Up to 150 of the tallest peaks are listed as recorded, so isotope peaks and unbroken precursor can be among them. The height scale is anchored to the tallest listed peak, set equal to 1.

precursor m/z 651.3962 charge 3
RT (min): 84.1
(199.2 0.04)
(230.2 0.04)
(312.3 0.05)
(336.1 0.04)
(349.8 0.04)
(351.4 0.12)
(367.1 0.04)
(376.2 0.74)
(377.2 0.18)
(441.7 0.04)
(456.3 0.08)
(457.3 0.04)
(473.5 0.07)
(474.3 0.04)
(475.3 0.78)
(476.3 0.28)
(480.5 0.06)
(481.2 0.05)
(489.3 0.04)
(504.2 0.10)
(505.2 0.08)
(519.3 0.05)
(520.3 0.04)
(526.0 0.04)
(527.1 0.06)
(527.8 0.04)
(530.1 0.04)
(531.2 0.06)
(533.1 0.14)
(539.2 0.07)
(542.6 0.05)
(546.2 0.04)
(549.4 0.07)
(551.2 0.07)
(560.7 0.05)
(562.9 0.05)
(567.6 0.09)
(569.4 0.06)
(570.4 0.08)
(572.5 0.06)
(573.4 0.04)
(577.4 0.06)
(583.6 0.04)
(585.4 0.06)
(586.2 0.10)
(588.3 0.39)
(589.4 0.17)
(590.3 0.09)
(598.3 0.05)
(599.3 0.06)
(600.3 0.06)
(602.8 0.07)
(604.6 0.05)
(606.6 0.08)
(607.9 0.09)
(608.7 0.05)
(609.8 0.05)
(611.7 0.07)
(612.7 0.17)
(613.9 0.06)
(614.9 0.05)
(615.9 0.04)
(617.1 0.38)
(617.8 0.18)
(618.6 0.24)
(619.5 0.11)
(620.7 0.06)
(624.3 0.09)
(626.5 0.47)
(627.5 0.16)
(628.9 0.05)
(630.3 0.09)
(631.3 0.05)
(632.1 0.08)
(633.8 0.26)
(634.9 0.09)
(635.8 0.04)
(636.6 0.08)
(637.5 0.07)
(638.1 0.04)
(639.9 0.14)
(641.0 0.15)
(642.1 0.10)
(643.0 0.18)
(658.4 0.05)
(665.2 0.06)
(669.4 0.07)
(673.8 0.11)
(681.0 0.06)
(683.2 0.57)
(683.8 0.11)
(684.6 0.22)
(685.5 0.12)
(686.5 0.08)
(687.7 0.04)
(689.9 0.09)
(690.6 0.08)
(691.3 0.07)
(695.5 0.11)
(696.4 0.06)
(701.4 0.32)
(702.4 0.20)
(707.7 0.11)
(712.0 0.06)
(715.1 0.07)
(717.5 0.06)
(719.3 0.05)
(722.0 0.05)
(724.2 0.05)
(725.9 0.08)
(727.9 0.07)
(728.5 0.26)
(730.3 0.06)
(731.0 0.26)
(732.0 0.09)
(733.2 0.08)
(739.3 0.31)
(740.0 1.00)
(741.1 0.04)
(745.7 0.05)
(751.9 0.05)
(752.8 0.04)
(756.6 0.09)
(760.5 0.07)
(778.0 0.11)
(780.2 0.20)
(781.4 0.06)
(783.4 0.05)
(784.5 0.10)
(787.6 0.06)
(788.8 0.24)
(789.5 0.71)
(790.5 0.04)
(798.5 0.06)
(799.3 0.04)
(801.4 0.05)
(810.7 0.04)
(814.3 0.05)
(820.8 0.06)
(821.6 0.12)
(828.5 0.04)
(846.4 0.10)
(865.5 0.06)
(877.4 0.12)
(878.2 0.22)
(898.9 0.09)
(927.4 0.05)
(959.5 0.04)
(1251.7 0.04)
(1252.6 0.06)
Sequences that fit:
1. VVLSVSSGGQHTVLLVK(tmt) - confident
PTMs: a TMT 6/10/11-plex tag on K17
Formula: C85[13C]4H155N22[15N]O25
Precursor error: -0.1 ppm
Intensity explained: 32%
Bonds covered: 9 of 16
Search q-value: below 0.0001
From protein: Regulator of chromosome condensation (RCC1, P18754)
Organism: Homo sapiens
Order not shown by the fragments: S4-S6, G8-V13
Assignments:
y1: 376.2
y2: 475.3
y3: 588.3
y4: 701.4
y4 2+: 351.4
y10 2+: 641.0
y11 2+: 684.6
y15 2+: 877.4
y16 3+: 618.6
b2: 199.2
b3: 312.3
b13: 1251.7
b13 2+: 626.5
b14 2+: 683.2
b15 2+: 739.3
b16 2+: 788.8
y3-H2O: 570.4
b14-H2O 2+: 673.8
y1 isotope: 377.2
y2 isotope: 476.3
y3 isotope: 589.4

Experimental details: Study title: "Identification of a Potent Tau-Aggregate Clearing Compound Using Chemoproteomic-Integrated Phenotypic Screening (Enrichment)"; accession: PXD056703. Organism: Homo sapiens. Digestion protease: trypsin. Fragmentation was carried out by CID, with Orbitrap Fusion Lumos as the instrument. Fragment masses are of low resolution, good to about 0.5 m/z.